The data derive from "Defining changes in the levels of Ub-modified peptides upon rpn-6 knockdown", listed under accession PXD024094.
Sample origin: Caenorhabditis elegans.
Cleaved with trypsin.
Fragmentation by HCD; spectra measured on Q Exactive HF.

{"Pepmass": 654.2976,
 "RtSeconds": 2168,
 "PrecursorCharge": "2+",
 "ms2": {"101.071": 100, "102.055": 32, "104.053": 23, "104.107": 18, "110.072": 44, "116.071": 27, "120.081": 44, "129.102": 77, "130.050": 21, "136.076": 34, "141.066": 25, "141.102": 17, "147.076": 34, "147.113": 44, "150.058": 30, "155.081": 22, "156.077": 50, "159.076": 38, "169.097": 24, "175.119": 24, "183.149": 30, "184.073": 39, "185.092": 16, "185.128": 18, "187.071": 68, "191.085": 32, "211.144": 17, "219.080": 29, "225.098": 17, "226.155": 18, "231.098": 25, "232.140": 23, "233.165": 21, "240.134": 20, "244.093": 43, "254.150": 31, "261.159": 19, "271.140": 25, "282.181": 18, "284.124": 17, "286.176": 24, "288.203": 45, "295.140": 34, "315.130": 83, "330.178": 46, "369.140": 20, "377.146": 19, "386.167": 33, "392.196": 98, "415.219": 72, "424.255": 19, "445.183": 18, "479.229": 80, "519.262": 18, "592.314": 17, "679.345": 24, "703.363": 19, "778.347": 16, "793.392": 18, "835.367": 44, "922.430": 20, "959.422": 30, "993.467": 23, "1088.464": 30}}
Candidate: ADQAENSLSK(+114.04)M [99%]
Modifications: a diglycine remnant of ubiquitin on K10 | Chemical formula: C51H86N16O22S | Precursor error: -1.3 ppm | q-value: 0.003 | Organism: Caenorhabditis elegans | Precursor neutral mass: 1306.581 Da | Peptide ends: one end was not made by the enzyme | Stretches of unproven order: A1-D2
Fragment assignments: 101.071 Imm-Q | 102.055 Imm-E | 104.053 Imm-M | 150.058 y1 | 159.076 a2 | 187.071 b2 | 315.130 b3 | 369.140 b4-NH3 | 386.167 b4 | 392.196 y2 | 479.229 y3 | 592.314 y4 | 679.345 y5 | 793.392 y6 | 922.430 y7 | 993.467 y8